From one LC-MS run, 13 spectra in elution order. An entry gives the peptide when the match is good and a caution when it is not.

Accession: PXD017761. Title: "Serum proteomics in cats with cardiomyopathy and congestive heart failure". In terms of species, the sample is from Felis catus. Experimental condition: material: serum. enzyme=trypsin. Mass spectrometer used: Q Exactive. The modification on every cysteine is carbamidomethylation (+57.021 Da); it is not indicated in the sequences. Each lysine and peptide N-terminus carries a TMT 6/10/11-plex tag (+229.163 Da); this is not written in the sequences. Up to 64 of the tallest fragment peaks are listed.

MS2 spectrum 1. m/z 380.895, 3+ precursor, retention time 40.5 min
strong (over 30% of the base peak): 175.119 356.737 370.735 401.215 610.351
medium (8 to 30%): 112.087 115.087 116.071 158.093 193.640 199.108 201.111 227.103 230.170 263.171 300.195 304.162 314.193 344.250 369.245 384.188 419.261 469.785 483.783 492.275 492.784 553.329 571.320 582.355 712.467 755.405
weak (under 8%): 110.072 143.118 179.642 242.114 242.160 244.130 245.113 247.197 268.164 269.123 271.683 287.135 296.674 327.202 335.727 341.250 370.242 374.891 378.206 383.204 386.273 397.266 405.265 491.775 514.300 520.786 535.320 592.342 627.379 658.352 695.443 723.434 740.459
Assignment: not identified
Neutral mass: 1139.663 Da

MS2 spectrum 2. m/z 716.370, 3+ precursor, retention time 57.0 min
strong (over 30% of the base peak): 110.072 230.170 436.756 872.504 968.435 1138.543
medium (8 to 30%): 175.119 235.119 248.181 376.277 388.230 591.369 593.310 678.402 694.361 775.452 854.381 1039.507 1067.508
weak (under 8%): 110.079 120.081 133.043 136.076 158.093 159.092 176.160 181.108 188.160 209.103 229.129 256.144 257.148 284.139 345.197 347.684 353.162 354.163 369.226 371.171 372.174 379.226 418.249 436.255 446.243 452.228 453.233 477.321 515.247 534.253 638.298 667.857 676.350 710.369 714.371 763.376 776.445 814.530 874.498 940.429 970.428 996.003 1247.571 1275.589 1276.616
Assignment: DTFTCNVAHPPSNTK
Match confidence: 99%
Molecular formula: C87[13C]8H149N23[15N]2O29S
Explained intensity: 79%
Neutral mass: 2146.088 Da
Fragment ions:
imm. H: 110.072
imm. F: 120.081
imm. C(cam): 133.043
AH-CO internal: 181.108
AH internal: 209.103
tag ion: 230.170
HP internal: 235.119
b1: 345.197
y1: 376.277
y5-H2O++: 379.226
y5++: 388.230
a2: 418.249
y6++: 436.756
b2: 446.243
y2: 477.321
y3: 591.369
b3: 593.310
b9++: 638.298
b4-H2O: 676.350
y4: 678.402
b4: 694.361
prec-H2O+++: 710.369
y5: 775.452
b5: 854.381
y6: 872.504
b6: 968.435
a7: 1039.507
b7: 1067.508
b8: 1138.543
b9: 1275.589

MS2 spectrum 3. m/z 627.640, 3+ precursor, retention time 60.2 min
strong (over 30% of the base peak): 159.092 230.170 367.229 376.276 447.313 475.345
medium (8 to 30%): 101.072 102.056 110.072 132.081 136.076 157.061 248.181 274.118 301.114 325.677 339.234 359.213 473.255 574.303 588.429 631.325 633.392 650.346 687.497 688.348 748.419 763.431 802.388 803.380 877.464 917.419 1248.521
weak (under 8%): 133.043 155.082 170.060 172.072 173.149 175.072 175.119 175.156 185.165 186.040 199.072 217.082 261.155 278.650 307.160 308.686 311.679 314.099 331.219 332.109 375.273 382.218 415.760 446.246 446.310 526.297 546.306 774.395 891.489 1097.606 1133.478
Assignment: ENTGGNN[+0.9840]SEDWAK
Match confidence: 60%
Runners-up: ENTGGN[+0.9840]NSEDWAK, 35%
Protein: Serotransferrin (TF, A0ABI7XZV6)
Species: Felis catus
Neutral mass: 1879.898 Da
Fragment ions (best match):
imm. E: 102.056
imm. W: 159.092
GN internal: 172.072
SE-H2O internal: 199.072
SE internal: 217.082
tag ion: 230.170
y3-NH3++: 308.686
N[+0.9840]SE-H2O internal: 314.099
a1: 331.219
N[+0.9840]SE internal: 332.109
b1: 359.213
y1: 376.276
y2: 447.313
b2: 473.255
a3: 546.306
b3: 574.303
b4: 631.325
y3: 633.392
b5: 688.348
y4: 748.419
a6: 774.395
b6: 802.388
y5: 877.464
b7: 917.419
b10: 1248.521

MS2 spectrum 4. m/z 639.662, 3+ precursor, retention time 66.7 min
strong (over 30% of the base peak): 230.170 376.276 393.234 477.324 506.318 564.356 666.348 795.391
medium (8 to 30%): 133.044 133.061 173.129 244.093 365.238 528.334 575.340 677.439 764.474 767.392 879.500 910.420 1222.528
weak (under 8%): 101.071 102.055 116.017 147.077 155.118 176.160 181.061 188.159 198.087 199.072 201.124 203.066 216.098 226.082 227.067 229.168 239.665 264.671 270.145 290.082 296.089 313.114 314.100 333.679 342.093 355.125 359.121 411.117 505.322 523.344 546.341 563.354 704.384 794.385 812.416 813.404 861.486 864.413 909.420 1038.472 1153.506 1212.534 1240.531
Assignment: YICEN[+0.9840]QDSISTK
Match confidence: 98%
Molecular formula: C76[13C]8H135N17[15N]2O29S
Explained intensity: 79%
Protein: Albumin (ALB, P49064)
Species: Felis catus
Neutral mass: 1915.964 Da
Fragment ions:
imm. Q: 101.071
imm. E: 102.055
imm. C(cam): 133.044
SI-CO internal: 173.129
SI internal: 201.124
DS internal: 203.066
N[+0.9840]Q-CO internal: 216.098
tag ion: 230.170
N[+0.9840]Q internal: 244.093
CE internal: 290.082
N[+0.9840]QD internal: 359.121
a1: 365.238
y1: 376.276
b1: 393.234
y2: 477.324
b2: 506.318
y3-H2O: 546.341
y3: 564.356
b3: 666.348
y4: 677.439
y5: 764.474
a4: 767.392
b4: 795.391
y6-H2O: 861.486
y6: 879.500
b5: 910.420
b6: 1038.472
b7: 1153.506
a8: 1212.534
b8-H2O: 1222.528
b8: 1240.531

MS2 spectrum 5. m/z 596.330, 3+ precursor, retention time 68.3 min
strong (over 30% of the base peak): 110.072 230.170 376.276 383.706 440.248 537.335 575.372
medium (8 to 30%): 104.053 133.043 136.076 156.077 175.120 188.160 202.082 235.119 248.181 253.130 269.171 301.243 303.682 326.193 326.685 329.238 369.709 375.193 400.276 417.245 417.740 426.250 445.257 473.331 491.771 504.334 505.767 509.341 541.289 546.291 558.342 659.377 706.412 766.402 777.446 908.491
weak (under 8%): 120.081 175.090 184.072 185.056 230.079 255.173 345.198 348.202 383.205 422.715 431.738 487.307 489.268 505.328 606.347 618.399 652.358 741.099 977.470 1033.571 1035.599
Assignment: VAHN[+0.9840]NLMAMAQK
Match confidence: 90%
Runners-up: VAHNN[+0.9840]LMAMAQK, 10%
Molecular formula: C71[13C]8H133N19[15N]2O21S2
Explained intensity: 68%
Protein: C4a anaphylatoxin (A0ABI7YU38)
Species: Felis catus
Neutral mass: 1785.968 Da
Fragment ions (best match):
imm. M: 104.053
imm. H: 110.072
N[+0.9840]N-CO internal: 202.082
N[+0.9840]N internal: 230.079
tag ion: 230.170
b3++: 269.171
a1: 301.243
b4++: 326.685
b1: 329.238
y4-NH3++: 345.198
b5-NH3++: 375.193
y1: 376.276
b5++: 383.706
b2: 400.276
b6-NH3++: 431.738
b6++: 440.248
y2-NH3: 487.307
y2: 504.334
b7++: 505.767
a3: 509.341
b3: 537.335
b8++: 541.289
y3-NH3: 558.342
y3: 575.372
b4: 652.358
y4: 706.412
b5: 766.402
y5: 777.446
y6: 908.491

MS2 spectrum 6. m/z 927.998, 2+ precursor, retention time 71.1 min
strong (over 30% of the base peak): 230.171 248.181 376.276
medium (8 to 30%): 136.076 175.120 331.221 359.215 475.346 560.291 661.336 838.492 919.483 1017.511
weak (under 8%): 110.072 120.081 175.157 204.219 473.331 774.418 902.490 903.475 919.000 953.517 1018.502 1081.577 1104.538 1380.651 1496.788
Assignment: ESGGTLQN[+0.9840]SFEVK
Match confidence: 99%
Molecular formula: C75[13C]8H133N17[15N]2O28
Explained intensity: 81%
Protein: Pregnancy zone protein-like (PZP, A0ABI7YCX2)
Species: Felis catus
Neutral mass: 1853.981 Da
Fragment ions:
imm. F: 120.081
tag ion: 230.171
a1: 331.221
b1: 359.215
y1: 376.276
y2: 475.346
b4: 560.291
b5: 661.336
b6: 774.418
y5: 838.492
b7: 902.490
prec-H2O++: 919.000
prec-NH3++: 919.483
y6: 953.517
b8: 1017.511
y7: 1081.577
b9: 1104.538
b11: 1380.651
y12: 1496.788

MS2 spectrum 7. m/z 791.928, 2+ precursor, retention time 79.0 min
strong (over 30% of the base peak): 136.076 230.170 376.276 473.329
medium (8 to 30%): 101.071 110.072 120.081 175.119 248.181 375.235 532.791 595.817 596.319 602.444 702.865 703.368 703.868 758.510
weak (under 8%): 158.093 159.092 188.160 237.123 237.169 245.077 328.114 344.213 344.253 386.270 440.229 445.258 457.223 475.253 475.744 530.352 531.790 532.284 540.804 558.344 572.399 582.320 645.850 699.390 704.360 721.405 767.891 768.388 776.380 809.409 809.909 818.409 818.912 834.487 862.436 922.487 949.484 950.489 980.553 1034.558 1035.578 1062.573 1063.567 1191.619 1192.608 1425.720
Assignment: NTLYLQMDSLR
Match confidence: 80%
Neutral mass: 1581.841 Da
Fragment ions:
imm. Q: 101.071
imm. Y: 136.076
y1-NH3: 158.093
y1: 175.119
tag ion: 230.170
b1: 344.213
y3: 375.235
b2: 445.258
a3: 530.352
b3: 558.344
b4: 721.405
b5: 834.487
y7: 862.436

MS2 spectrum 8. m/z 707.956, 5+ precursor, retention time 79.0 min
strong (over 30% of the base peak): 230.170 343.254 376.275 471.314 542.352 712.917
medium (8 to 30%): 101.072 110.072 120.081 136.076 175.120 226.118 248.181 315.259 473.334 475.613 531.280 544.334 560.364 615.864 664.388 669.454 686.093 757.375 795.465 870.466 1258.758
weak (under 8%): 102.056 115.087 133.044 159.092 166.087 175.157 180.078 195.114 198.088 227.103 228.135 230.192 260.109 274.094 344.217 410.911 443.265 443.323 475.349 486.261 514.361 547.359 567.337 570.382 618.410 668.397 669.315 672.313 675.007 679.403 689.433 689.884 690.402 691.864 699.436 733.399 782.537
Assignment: WDPELTCTEVQM[+15.9949]QSCPPPPQIPNAHK picked at isotope +1
Match confidence: 85%
Molecular formula: C148[13C]8H242N38[15N]2O47S3
Explained intensity: 43%
Protein: Sushi domain-containing protein (CFH, A0ABI7ZF47)
Species: Felis catus
Neutral mass: 3534.744 Da (M+1 peak)
Fragment ions:
imm. Q: 101.072
imm. E: 102.056
imm. H: 110.072
imm. C(cam): 133.044
imm. W: 159.092
tag ion: 230.170
y1: 376.275
y9+++: 410.911
y10+++: 443.265
y11+++: 475.613
b2: 531.280
y8++: 567.337
y9++: 615.864
y10++: 664.388
y11++: 712.917
b4: 757.375
y5: 795.465
b5: 870.466

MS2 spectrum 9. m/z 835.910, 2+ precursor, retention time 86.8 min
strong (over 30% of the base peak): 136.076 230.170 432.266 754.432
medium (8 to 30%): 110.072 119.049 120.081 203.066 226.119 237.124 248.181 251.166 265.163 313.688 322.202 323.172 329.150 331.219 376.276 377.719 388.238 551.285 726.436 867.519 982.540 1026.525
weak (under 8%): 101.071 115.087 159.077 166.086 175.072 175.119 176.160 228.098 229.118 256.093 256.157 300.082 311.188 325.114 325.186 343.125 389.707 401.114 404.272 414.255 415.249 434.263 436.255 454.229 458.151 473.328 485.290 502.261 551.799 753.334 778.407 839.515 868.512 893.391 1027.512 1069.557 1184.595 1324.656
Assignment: TTPPQLDSDGTYF
Match confidence: 99%
Molecular formula: C72[13C]4H112N15[15N]O26
Explained intensity: 62%
Neutral mass: 1669.805 Da
Fragment ions:
imm. Q: 101.071
imm. F: 120.081
imm. Y: 136.076
GT internal: 159.077
y1: 166.086
DS-CO internal: 175.072
DS internal: 203.066
PQ internal: 226.119
LD internal: 229.118
tag ion: 230.170
PPQ internal: 323.172
y2: 329.150
b1: 331.219
a2: 404.272
b2-H2O: 414.255
b2: 432.266
PPQL internal: 436.255
PQLD internal: 454.229
PPQLD internal: 551.285
a5: 726.436
b5: 754.432
a6: 839.515
b6: 867.519
b7: 982.540
b9: 1184.595
b11-H2O: 1324.656

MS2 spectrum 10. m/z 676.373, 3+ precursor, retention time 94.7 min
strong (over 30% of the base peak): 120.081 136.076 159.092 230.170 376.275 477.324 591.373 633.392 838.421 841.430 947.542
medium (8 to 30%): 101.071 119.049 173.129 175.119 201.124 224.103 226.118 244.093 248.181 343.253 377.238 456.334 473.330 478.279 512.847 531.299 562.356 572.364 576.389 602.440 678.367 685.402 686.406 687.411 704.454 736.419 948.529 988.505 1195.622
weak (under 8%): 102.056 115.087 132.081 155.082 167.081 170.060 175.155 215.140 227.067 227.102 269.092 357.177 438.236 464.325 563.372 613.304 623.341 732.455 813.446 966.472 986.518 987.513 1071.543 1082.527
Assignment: FTIIQDLQPQYQFR picked at isotope +1
Match confidence: 99%
Molecular formula: C92[13C]4H145N22[15N]O25
Explained intensity: 42%
Protein: complement subcomponent C1r (C1R, A0ABI7YST5)
Species: Felis catus
Neutral mass: 2026.097 Da (M+1 peak)
Fragment ions:
imm. Q: 101.071
imm. F: 120.081
imm. Y: 136.076
y1: 175.119
tag ion: 230.170
IQD internal: 357.177
b1: 377.238
b2: 478.279
a3: 563.372
b3: 591.373
y4: 613.304
b4: 704.454
y6: 838.421
b6: 947.542
y7: 966.472

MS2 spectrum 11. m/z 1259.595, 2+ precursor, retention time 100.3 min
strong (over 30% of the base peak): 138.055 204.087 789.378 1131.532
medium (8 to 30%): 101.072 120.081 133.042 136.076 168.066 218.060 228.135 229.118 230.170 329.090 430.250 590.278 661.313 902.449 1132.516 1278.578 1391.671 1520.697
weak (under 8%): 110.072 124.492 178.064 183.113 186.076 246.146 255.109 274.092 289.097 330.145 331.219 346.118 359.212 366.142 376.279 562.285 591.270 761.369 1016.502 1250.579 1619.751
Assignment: EACAQLNDFLEVYGSQGCQV picked at isotope +1
Match confidence: 90%
Molecular formula: C104[13C]4H166N27[15N]O37S2
Explained intensity: 58%
Protein: C4a anaphylatoxin (A0ABI7YU38)
Species: Felis catus
Neutral mass: 2517.175 Da (M+1 peak)
Fragment ions:
imm. Q: 101.072
imm. F: 120.081
imm. C(cam): 133.042
imm. Y: 136.076
GC internal: 218.060
y2-H2O: 228.135
y2-NH3: 229.118
tag ion: 230.170
y2: 246.146
CQ internal: 289.097
a1: 331.219
QGC internal: 346.118
b1: 359.212
b2: 430.250
a3: 562.285
b3: 590.278
b4: 661.313
b5: 789.378
b6: 902.449
b7: 1016.502
b8: 1131.532
prec-NH3++: 1250.579
b9: 1278.578
b10: 1391.671
b11: 1520.697

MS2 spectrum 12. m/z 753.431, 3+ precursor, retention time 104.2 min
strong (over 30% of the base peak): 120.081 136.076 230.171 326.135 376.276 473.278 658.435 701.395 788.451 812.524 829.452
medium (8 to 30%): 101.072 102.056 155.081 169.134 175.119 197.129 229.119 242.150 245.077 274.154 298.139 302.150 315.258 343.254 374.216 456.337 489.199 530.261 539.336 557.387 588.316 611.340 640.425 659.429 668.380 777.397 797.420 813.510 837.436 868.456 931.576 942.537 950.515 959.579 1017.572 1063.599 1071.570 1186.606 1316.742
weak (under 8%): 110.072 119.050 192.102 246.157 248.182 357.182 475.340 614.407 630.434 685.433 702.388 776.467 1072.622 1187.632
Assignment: ILTTPGFLDEIQLDVQAR
Match confidence: 90%
Molecular formula: C99[13C]4H169N24[15N]O31
Explained intensity: 51%
Protein: C4a anaphylatoxin (A0ABI7YU38)
Species: Felis catus
Neutral mass: 2257.271 Da
Fragment ions:
imm. Q: 101.072
imm. E: 102.056
imm. F: 120.081
PG internal: 155.081
y1: 175.119
LD internal: 229.119
tag ion: 230.171
IQ internal: 242.150
DE internal: 245.077
y2: 246.157
PGF internal: 302.150
a1: 315.258
b1: 343.254
y3: 374.216
b2: 456.337
PGFLD internal: 530.261
b3: 557.387
y5: 588.316
b4-H2O: 640.425
b4: 658.435
y6: 701.395
y7: 829.452
y8: 942.537
b7: 959.579
y9: 1071.570
y10: 1186.606
b10: 1316.742

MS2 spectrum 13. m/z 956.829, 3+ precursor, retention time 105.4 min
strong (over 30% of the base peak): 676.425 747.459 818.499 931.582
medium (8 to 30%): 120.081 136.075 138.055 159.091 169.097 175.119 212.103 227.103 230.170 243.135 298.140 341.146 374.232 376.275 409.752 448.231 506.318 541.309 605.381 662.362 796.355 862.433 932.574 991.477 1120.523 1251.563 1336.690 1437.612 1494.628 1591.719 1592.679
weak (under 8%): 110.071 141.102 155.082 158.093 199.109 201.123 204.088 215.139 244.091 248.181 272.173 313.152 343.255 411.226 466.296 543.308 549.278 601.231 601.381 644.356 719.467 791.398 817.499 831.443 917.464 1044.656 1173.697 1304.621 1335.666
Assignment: LYVAAAIIESP[+15.9949]GGEMEEAELTSWR picked at isotope +1
Match confidence: 90%
Molecular formula: C124[13C]4H200N29[15N]O42S
Explained intensity: 59%
Protein: C4a anaphylatoxin (A0ABI7YU38)
Species: Felis catus
Neutral mass: 2867.465 Da (M+1 peak)
Fragment ions:
imm. Y: 136.075
y1-NH3: 158.093
imm. W: 159.091
y1: 175.119
LT internal: 215.139
tag ion: 230.170
IE internal: 243.135
GGE internal: 244.091
b1: 343.255
y3: 448.231
b2: 506.318
y4: 549.278
b3: 605.381
y5-H2O: 644.356
y5: 662.362
b4: 676.425
a5: 719.467
b5: 747.459
y6: 791.398
b6: 818.499
y7: 862.433
b7: 931.582
y8: 991.477
b8: 1044.656
y9: 1120.523
b9: 1173.697
y10: 1251.563
y12: 1437.612
y13: 1494.628